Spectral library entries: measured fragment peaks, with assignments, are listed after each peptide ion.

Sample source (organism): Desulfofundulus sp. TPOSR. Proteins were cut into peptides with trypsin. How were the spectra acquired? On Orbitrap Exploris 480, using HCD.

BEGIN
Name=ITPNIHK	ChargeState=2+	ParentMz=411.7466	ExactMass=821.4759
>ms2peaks
(101.11 2) "immonium K"
(110.07 6) "immonium H"
(125.11 3)
(129.10 13) "y1-H2O"
(130.09 2) "y1-NH3"
(136.08 1)
(142.12 19)
(147.11 6) "y1"
(152.11 4)
(156.08 2)
(169.13 5)
(171.11 1)
(175.12 2)
(187.12 1)
(187.14 57) "a2"
(197.13 2) "b2-H2O"
(212.10 7) "internal PN"
(215.14 30) "b2"
(223.11 10)
(228.17 1)
(251.15 2) "internal IH"
(266.16 8) "y2-H2O"
(275.21 1)
(284.17 19) "y2"
(286.20 4)
(295.68 8)
(296.17 4) "y5-NH3++"
(304.68 34) "y5++"
(325.19 6) "internal PNI"
(333.19 1)
(333.69 1)
(346.20 2) "y6-H2O++"
(355.20 8) "y6++"
(360.20 2)
(365.20 2) "internal NIH"
(375.28 1)
(379.25 1) "y3-H2O"
(393.19 4)
(397.26 8) "y3"
(402.74 1) "p-H2O++"
(434.25 9)
(462.25 16) "internal PNIH"
(474.35 1)
(475.33 1)
(480.26 11)
(493.29 2) "y4-H2O"
(494.28 2)
(511.30 9) "y4"
(522.27 2)
(563.30 1)
(570.40 3)
(571.40 7)
(580.33 4)
(581.32 1)
(590.34 7)
(591.33 4) "y5-NH3"
(608.35 100) "y5"
(665.39 2)
(690.40 1)
(691.39 2) "y6-H2O"
(709.40 14) "y6"
(719.38 3)
END
Reliability: secure, 99%

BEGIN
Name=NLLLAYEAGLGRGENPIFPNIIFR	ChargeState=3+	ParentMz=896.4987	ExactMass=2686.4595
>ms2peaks
(104.80 4)
(105.69 4)
(119.05 4)
(129.10 9)
(136.08 5) "immonium Y"
(175.12 8) "y1"
(183.12 4)
(200.14 43) "a2"
(228.11 6)
(228.14 45) "b2"
(260.47 4)
(299.17 4) "internal AGLG"
(313.23 10) "a3"
(325.19 5) "internal NPI"
(341.22 62) "b3"
(367.24 5)
(369.79 4)
(412.26 7)
(454.31 9) "b4"
(508.31 5) "b5-NH3"
(525.34 7) "b5"
(759.45 26) "y6"
(762.74 6)
(786.42 6) "b15++"
(815.45 14) "y14++"
(829.11 5)
(853.13 9)
(871.46 5) "b8-NH3"
(871.98 10) "y15++"
(872.97 4)
(891.14 7)
(900.50 27) "y16++"
(901.52 15)
(906.52 22) "y7"
(928.49 7) "b9-NH3"
(936.02 35) "y17++"
(992.55 6)
(1000.55 23) "y18++"
(1001.05 49) "y18++ 13C"
(1019.59 6) "y8"
(1027.58 8)
(1082.09 61) "y19++"
(1082.58 100)
(1083.06 47)
(1109.59 6)
(1116.65 11) "y9"
(1117.60 81) "y20++"
(1128.48 5)
(1174.14 78) "y21++"
(1230.68 40) "y10"
(1572.85 5) "y13"
(1685.18 5)
(2174.90 4)
END
Reliability: secure, 99%

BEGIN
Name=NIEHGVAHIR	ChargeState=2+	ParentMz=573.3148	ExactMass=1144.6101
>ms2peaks
(102.06 4) "immonium E"
(110.07 27) "immonium H"
(141.10 2)
(155.12 4)
(175.12 19) "y1"
(183.11 5)
(195.09 2) "internal HG"
(200.14 76) "a2"
(211.11 4) "b2-NH3"
(221.10 4)
(228.14 30) "b2"
(239.11 2) "internal EH-CO"
(249.10 5) "internal EH-H2O"
(267.11 10) "internal EH"
(288.20 6) "y2"
(324.13 2) "internal EHG"
(340.15 2) "b3-NH3"
(357.18 12) "b3"
(365.19 2) "internal HGVA"
(390.17 2)
(395.23 66) "y7++"
(400.22 3)
(405.19 2)
(408.18 4)
(425.26 8) "y3"
(426.26 2)
(429.71 2)
(441.73 2)
(442.23 8)
(442.73 3)
(450.74 27) "y8-H2O++"
(459.75 30) "y8++"
(464.74 9)
(465.23 3)
(466.24 6) "a4"
(477.21 2) "b4-NH3"
(494.24 12) "b4"
(496.30 27) "y4"
(497.30 3)
(498.28 2)
(498.78 2)
(512.27 4)
(516.29 14) "y9++"
(521.29 33)
(551.26 7) "b5"
(555.79 3)
(556.29 8)
(564.31 7) "p-H2O++"
(564.80 37) "p-NH3++"
(595.37 16) "y5"
(622.33 4)
(635.36 4)
(650.33 5) "b6"
(652.39 100) "y6"
(652.52 2)
(721.36 5) "b7"
(772.41 4)
(789.45 76) "y7"
(858.43 6) "b8"
(900.49 6) "y8-H2O"
(901.48 5)
(918.49 76) "y8"
(928.47 2)
(971.49 3)
END
Reliability: secure, 99%